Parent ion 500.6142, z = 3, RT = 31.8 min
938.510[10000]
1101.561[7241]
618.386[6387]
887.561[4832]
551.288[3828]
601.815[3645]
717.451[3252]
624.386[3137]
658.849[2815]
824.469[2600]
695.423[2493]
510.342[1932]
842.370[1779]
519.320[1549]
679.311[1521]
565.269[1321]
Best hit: AILTYNEANHLIK (very strong)
Mods: none
Formula: C68H110N18O20
Calculated monoisotopic mass: 1498.8144 Da
Mass error: +4.3 ppm
Matched intensity: 47%
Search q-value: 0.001
Neutral mass: 1498.821 Da
Peptide ends: one end was not made by the enzyme
Order not shown by the fragments: A1-L3, H10-K13
Explained peaks:
* 510.34 = y4
* 551.29 = y9++
* 601.82 = y10++
* 624.39 = y5
* 695.42 = y6
* 824.47 = y7
* 938.51 = y8

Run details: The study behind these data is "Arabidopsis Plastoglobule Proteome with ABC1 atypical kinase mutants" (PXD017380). This one is from Arabidopsis thaliana. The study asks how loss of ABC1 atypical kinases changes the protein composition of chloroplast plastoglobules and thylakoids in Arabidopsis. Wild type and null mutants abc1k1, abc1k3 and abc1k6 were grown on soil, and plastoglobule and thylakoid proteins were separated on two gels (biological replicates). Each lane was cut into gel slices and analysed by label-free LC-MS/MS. Recorded for this sample: strain: Col-0; time: 2.5 weeks growth; medium: soil, 16 hour photoperiod. Peptides were produced with trypsin as the protease. The spectra were recorded on Q Exactive.